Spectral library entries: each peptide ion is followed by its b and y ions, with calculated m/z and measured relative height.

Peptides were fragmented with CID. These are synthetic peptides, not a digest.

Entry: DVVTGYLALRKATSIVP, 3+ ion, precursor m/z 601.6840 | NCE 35
215.103 (22) (b2)
215.139 (22) (y2)
314.171 (12) (b3)
328.223 (1) (y3)
358.221 (6) (y7(2+))
415.219 (9) (b4)
415.255 (9) (y4)
436.272 (2) (y8(2+))
472.240 (4) (b5)
492.814 (5) (y9(2+))
528.332 (7) (y10(2+))
544.809 (15) (b10(2+))
587.340 (9) (y6)
608.856 (1) (b11(2+))
635.304 (5) (b6)
644.375 (4) (b12(2+))
666.406 (6) (y12(2+))
694.898 (44) (b13(2+))
694.917 (44) (y13(2+))
715.435 (4) (y7)
738.414 (12) (b14(2+))
745.440 (106) (y14(2+))
748.388 (8) (b7)
794.956 (329) (b15(2+))
794.975 (329) (y15(2+))
819.425 (11) (b8)
844.491 (999) (b16(2+))
844.509 (999) (y16(2+))
871.536 (2) (y8)
932.509 (15) (b9)
984.620 (1) (y9)
1055.657 (1) (y10)
1088.610 (13) (b10)
1216.705 (1) (b11)
1287.742 (1) (b12)
1331.805 (1) (y12)
1388.826 (1) (y13)

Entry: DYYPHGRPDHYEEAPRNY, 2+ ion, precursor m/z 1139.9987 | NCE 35
442.161 (2) (b3)
452.225 (6) (y3)
549.278 (62) (y4)
551.241 (7) (b9(2+))
619.771 (5) (b10(2+))
620.315 (242) (y5)
647.278 (2) (y10(2+))
676.273 (11) (b5)
701.302 (6) (b11(2+))
733.294 (17) (b6)
749.358 (117) (y6)
773.855 (4) (y12(2+))
802.366 (16) (y13(2+))
878.400 (16) (y7)
889.395 (107) (b7)
919.422 (104) (y15(2+))
986.448 (221) (b8)
992.440 (51) (b16(2+))
1000.954 (17) (y16(2+))
1041.464 (104) (y8)
1101.475 (999) (b9)

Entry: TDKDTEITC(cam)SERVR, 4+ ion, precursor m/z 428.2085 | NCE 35
144.101 (1) (y3(3+))
173.092 (30) (b3(2+))
175.119 (12) (y1)
187.115 (8) (y4(3+))
216.126 (7) (y5(3+))
217.082 (45) (b2)
269.469 (7) (y6(3+))
274.187 (4) (y2)
280.169 (5) (y4(2+))
281.129 (25) (b5(2+))
303.152 (109) (y7(3+))
323.685 (65) (y5(2+))
340.847 (273) (y8(3+))
345.651 (288) (b6(2+))
383.861 (9) (y9(3+))
402.193 (95) (b7(2+))
403.701 (257) (y6(2+))
417.543 (64) (y10(3+))
452.717 (34) (b8(2+))
454.224 (999) (y7(2+))
455.886 (28) (y11(3+))
460.204 (23) (b4)
479.549 (22) (b12(3+))
498.584 (268) (y12(3+))
510.766 (855) (y8(2+))
532.732 (6) (b9(2+))
536.926 (288) (y13(3+))
559.331 (6) (y4)
561.251 (47) (b5)
575.288 (55) (y9(2+))
576.248 (12) (b10(2+))
625.812 (11) (y10(2+))
640.769 (1) (b11(2+))
646.363 (8) (y5)
683.325 (13) (y11(2+))
690.294 (248) (b6)
718.820 (3) (b12(2+))
747.372 (1) (y12(2+))
803.378 (18) (b7)
806.394 (1) (y6)
904.426 (1) (b8)
1064.456 (1) (b9)

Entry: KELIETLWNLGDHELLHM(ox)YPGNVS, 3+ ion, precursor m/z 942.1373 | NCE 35
319.161 (3) (y3)
371.229 (26) (b3)
376.183 (8) (y4)
414.247 (8) (b7(2+))
473.235 (246) (y5)
484.313 (45) (b4)
507.287 (11) (b8(2+))
517.242 (35) (y9(2+))
564.308 (7) (b9(2+))
613.356 (51) (b5)
636.299 (82) (y6)
638.306 (19) (y11(2+))
649.361 (15) (b11(2+))
706.835 (52) (y12(2+))
706.875 (52) (b12(2+))
714.403 (43) (b6)
764.348 (60) (y13(2+))
775.404 (100) (b13(2+))
783.334 (79) (y7)
792.859 (72) (y14(2+))
827.487 (189) (b7)
839.925 (91) (b14(2+))
849.401 (36) (y15(2+))
896.467 (139) (b15(2+))
906.423 (98) (y16(2+))
920.393 (314) (y8)
953.009 (105) (b16(2+))
999.462 (131) (y17(2+))
1013.567 (72) (b8)
1021.539 (248) (b17(2+))
1033.477 (45) (y9)
1056.004 (47) (y18(2+))
1095.057 (277) (b18(2+))
1106.528 (108) (y19(2+))
1127.609 (67) (b9)
1146.561 (150) (y10)
1171.050 (80) (y20(2+))
1176.588 (999) (b19(2+))
1225.115 (25) (b20(2+))
1227.592 (111) (y21(2+))
1240.694 (44) (b10)
1253.625 (64) (b21(2+))
1275.604 (91) (y11)
1284.134 (261) (y22(2+))
1297.715 (31) (b11)
1310.647 (138) (b22(2+))
1348.655 (384) (y23(2+))
1412.663 (76) (y12)
1412.742 (76) (b12)
1527.690 (17) (y13)
1549.801 (8) (b13)
1584.711 (25) (y14)
1678.844 (4) (b14)
1697.795 (6) (y15)
1791.928 (7) (b15)
1811.838 (3) (y16)
1905.012 (11) (b16)
1997.917 (1) (y17)

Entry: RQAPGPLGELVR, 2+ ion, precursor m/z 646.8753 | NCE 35
274.187 (77) (y2)
285.167 (172) (b2)
304.169 (77) (b6(2+))
356.204 (264) (b3)
387.271 (522) (y3)
389.222 (44) (b8(2+))
392.240 (59) (y7(2+))
420.751 (27) (y8(2+))
453.257 (27) (b4)
453.743 (187) (b9(2+))
469.277 (144) (y9(2+))
504.795 (181) (y10(2+))
510.278 (304) (b5)
510.285 (304) (b10(2+))
516.314 (83) (y4)
559.819 (99) (b11(2+))
573.336 (97) (y5)
607.331 (24) (b6)
686.420 (35) (y6)
720.415 (250) (b7)
777.437 (128) (b8)
783.472 (130) (y7)
840.494 (62) (y8)
906.479 (999) (b9)
937.547 (616) (y9)
1008.584 (572) (y10)
1019.563 (405) (b10)
1118.632 (910) (b11)
1136.642 (529) (y11)

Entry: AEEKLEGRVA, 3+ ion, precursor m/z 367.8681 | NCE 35
173.116 (145) (y3(2+))
189.123 (1) (y2)
201.087 (153) (b2)
229.616 (1) (b4(2+))
266.148 (2) (y5(2+))
286.158 (4) (b5(2+))
322.690 (8) (y6(2+))
330.130 (5) (b3)
345.224 (3) (y3)
350.679 (17) (b6(2+))
379.190 (1) (b7(2+))
386.737 (32) (y7(2+))
402.246 (42) (y4)
451.259 (999) (y8(2+))
457.241 (2) (b8(2+))
458.225 (3) (b4)
506.775 (96) (b9(2+))
515.780 (256) (y9(2+))
531.289 (23) (y5)
571.309 (4) (b5)
644.373 (16) (y6)
700.351 (1) (b6)
772.468 (1) (y7)

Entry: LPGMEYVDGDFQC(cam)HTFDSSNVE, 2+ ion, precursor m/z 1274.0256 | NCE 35
399.206 (36) (b4)
528.249 (72) (b5)
535.236 (17) (y5)
650.263 (50) (y6)
691.312 (30) (b6)
790.380 (159) (b7)
793.315 (16) (y13(2+))
825.340 (15) (b14(2+))
875.864 (43) (b15(2+))
879.339 (15) (y15(2+))
898.379 (23) (y8)
905.407 (603) (b8)
928.873 (28) (y16(2+))
962.429 (39) (b9)
1006.911 (350) (b17(2+))
1010.405 (34) (y17(2+))
1035.438 (213) (y9)
1050.427 (112) (b18(2+))
1077.456 (418) (b10)
1093.943 (165) (b19(2+))
1140.446 (26) (y19(2+))
1150.965 (412) (b20(2+))
1168.957 (102) (y20(2+))
1195.468 (130) (y10)
1200.499 (994) (b21(2+))
1217.484 (291) (y21(2+))
1224.524 (66) (b11)
1323.527 (146) (y11)
1352.583 (71) (b12)
1470.595 (438) (y12)
1512.613 (67) (b13)
1585.622 (67) (y13)
1642.644 (999) (y14)
1649.672 (141) (b14)
1750.720 (172) (b15)
1757.671 (374) (y15)
1856.739 (159) (y16)
1897.788 (136) (b16)

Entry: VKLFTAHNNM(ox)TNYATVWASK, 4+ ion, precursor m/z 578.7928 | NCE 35
171.131 (3) (b3(2+))
228.171 (88) (b2)
234.145 (36) (y2)
246.134 (16) (y4(2+))
266.494 (4) (b7(3+))
295.189 (2) (b5(2+))
295.668 (28) (y5(2+))
304.508 (6) (b8(3+))
305.182 (53) (y3)
330.708 (5) (b6(2+))
341.255 (32) (b3)
342.522 (13) (b9(3+))
346.192 (107) (y6(2+))
381.711 (84) (y7(2+))
391.534 (43) (b10(3+))
399.237 (35) (b7(2+))
425.217 (61) (b11(3+))
456.259 (49) (b8(2+))
463.231 (324) (b12(3+))
463.243 (324) (y8(2+))
488.323 (30) (b4)
491.261 (389) (y4)
513.280 (59) (b9(2+))
520.264 (41) (y9(2+))
586.798 (86) (b10(2+))
589.371 (14) (b5)
590.330 (189) (y5)
607.970 (49) (b16(3+))
608.949 (21) (y16(3+))
637.322 (80) (b11(2+))
644.306 (24) (y11(2+))
660.408 (24) (b6)
669.996 (82) (b17(3+))
691.377 (897) (y6)
693.675 (127) (b18(3+))
694.343 (810) (b12(2+))
695.667 (186) (y18(3+))
701.327 (77) (y12(2+))
722.686 (43) (b19(3+))
738.365 (34) (y19(3+))
758.348 (26) (y13(2+))
762.414 (284) (y7)
775.875 (999) (b13(2+))
797.467 (33) (b7)
811.393 (296) (b14(2+))
826.878 (5) (y14(2+))
861.917 (107) (b15(2+))
862.396 (107) (y15(2+))
911.451 (76) (b16(2+))
911.510 (76) (b8)
912.920 (35) (y16(2+))
925.478 (64) (y8)
986.455 (8) (y17(2+))
1004.491 (8) (b17(2+))
1025.553 (3) (b9)
1039.521 (6) (y9)
1083.526 (1) (b19(2+))
1140.568 (1) (y10)
1172.588 (2) (b10)
1273.636 (1) (b11)
1387.679 (1) (b12)

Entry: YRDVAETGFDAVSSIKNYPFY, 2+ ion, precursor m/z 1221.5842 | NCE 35
426.202 (141) (y3)
435.199 (67) (b3)
534.267 (30) (b4)
589.266 (137) (y4)
605.304 (52) (b5)
609.314 (3) (y10(2+))
613.278 (9) (b11(2+))
662.812 (8) (b12(2+))
702.346 (7) (y12(2+))
703.309 (21) (y5)
706.328 (35) (b13(2+))
734.347 (225) (b6)
749.844 (7) (b14(2+))
804.391 (5) (y14(2+))
806.386 (6) (b15(2+))
831.404 (213) (y6)
835.394 (93) (b7)
854.914 (4) (y15(2+))
870.434 (53) (b16(2+))
892.416 (52) (b8)
919.436 (149) (y16(2+))
927.455 (237) (b17(2+))
944.488 (68) (y7)
954.954 (13) (y17(2+))
1004.489 (7) (y18(2+))
1008.987 (772) (b18(2+))
1031.520 (64) (y8)
1039.484 (135) (b9)
1057.513 (91) (b19(2+))
1118.552 (209) (y9)
1131.047 (106) (b20(2+))
1140.053 (65) (y20(2+))
1154.511 (999) (b10)
1225.548 (90) (b11)
1288.657 (377) (y11)
1324.617 (591) (b12)
1403.684 (59) (y12)
1411.649 (129) (b13)
1498.681 (102) (b14)
1550.753 (16) (y13)
1607.774 (57) (y14)
1611.765 (377) (b15)
1708.822 (102) (y15)
1739.860 (352) (b16)
1837.864 (40) (y16)
1853.903 (148) (b17)
1908.901 (33) (y17)

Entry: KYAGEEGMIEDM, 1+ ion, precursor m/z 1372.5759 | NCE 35
394.128 (1) (y3)
420.224 (4) (b4)
507.212 (8) (y4)
549.267 (66) (b5)
638.252 (5) (y5)
678.309 (163) (b6)
695.274 (11) (y6)
735.331 (38) (b7)
824.316 (25) (y7)
866.371 (288) (b8)
953.359 (10) (y8)
979.455 (572) (b9)
1010.381 (36) (y9)
1081.418 (64) (y10)
1108.498 (488) (b10)
1223.525 (999) (b11)
1244.481 (106) (y11)

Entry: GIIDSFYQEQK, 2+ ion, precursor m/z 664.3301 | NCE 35
275.171 (67) (y2)
284.197 (126) (b3)
399.224 (137) (b4)
404.214 (183) (y3)
486.256 (145) (b5)
522.735 (8) (y8(2+))
532.273 (353) (y4)
579.277 (999) (y9(2+))
633.324 (294) (b6)
635.819 (10) (y10(2+))
695.336 (558) (y5)
796.388 (246) (b7)
842.404 (340) (y6)
924.446 (256) (b8)
929.436 (458) (y7)
1044.463 (676) (y8)
1053.489 (135) (b9)
1157.547 (185) (y9)
1181.547 (256) (b10)

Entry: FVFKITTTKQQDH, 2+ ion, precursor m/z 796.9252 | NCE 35
247.144 (23) (b2)
271.104 (49) (y2)
394.213 (68) (b3)
522.307 (141) (b4)
527.221 (94) (y4)
536.275 (113) (y9(2+))
597.848 (31) (b10(2+))
600.323 (56) (y10(2+))
635.392 (301) (b5)
655.316 (152) (y5)
661.877 (78) (b11(2+))
673.857 (399) (y11(2+))
719.390 (999) (b12(2+))
723.391 (69) (y12(2+))
736.439 (194) (b6)
756.363 (287) (y6)
837.487 (78) (b7)
857.411 (344) (y7)
938.535 (173) (b8)
958.459 (960) (y8)
1066.630 (60) (b9)
1071.543 (461) (y9)
1194.688 (17) (b10)
1199.638 (42) (y10)
1322.747 (46) (b11)
1437.774 (462) (b12)
1445.775 (18) (y12)

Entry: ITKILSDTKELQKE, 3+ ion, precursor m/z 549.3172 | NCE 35
172.121 (1) (b3(2+))
215.139 (85) (b2)
259.153 (22) (y4(2+))
276.155 (100) (y2)
285.205 (2) (b5(2+))
323.674 (5) (y5(2+))
328.721 (8) (b6(2+))
343.234 (63) (b3)
386.234 (34) (b7(2+))
387.721 (72) (y6(2+))
404.214 (39) (y3)
456.318 (176) (b4)
495.759 (27) (y8(2+))
500.806 (86) (b9(2+))
517.298 (114) (y4)
539.275 (52) (y9(2+))
565.327 (47) (b10(2+))
569.402 (132) (b5)
595.817 (262) (y10(2+))
621.869 (51) (b11(2+))
646.341 (303) (y5)
652.359 (647) (y11(2+))
656.434 (48) (b6)
685.898 (151) (b12(2+))
716.406 (999) (y12(2+))
749.946 (225) (b13(2+))
766.930 (853) (y13(2+))
771.461 (612) (b7)
774.436 (38) (y6)
872.509 (44) (b8)
875.483 (58) (y7)
990.510 (17) (y8)
1000.604 (18) (b9)
1077.542 (47) (y9)
1129.646 (9) (b10)
1190.626 (22) (y10)
1242.730 (10) (b11)
1303.710 (7) (y11)
1370.789 (9) (b12)